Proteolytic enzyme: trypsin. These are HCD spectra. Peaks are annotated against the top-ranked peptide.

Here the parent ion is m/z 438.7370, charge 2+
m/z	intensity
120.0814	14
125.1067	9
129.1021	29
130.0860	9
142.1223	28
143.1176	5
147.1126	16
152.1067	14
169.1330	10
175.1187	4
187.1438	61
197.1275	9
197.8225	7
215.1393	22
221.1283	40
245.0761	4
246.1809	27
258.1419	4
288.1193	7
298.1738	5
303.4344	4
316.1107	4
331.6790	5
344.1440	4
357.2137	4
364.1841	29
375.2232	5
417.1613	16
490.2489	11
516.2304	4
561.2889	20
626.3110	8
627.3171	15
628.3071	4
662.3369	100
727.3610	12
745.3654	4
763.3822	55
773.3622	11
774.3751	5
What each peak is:
mz,ion
147.1126,y1 +K
246.1809,y2 +V
375.2232,y3 +E
490.2489,y4 +D
561.2889,y5 +A
662.3369,y6 +T
763.3822,y7 +T
215.1393,b2 +LT
129.1021,y1-H2O
130.0860,y1-NH3
357.2137,y3-H2O
745.3654,y7-H2O
197.1275,b2-H2O
298.1738,b3-H2O
187.1438,a2
245.0761,internal-DE
288.1193,internal-TAD
316.1107,internal-ADE
344.1440,internal-DEV
417.1613,internal-TADE
Candidate: LTTADEVK
Reliability: secure, 99%
PTMs: none
Formula: C37H65N9O15
Monoisotopic mass: 875.4600 Da
Precursor mass error: -0.6 ppm
Explained intensity: 64%
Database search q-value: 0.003
Observed mass: 875.459 Da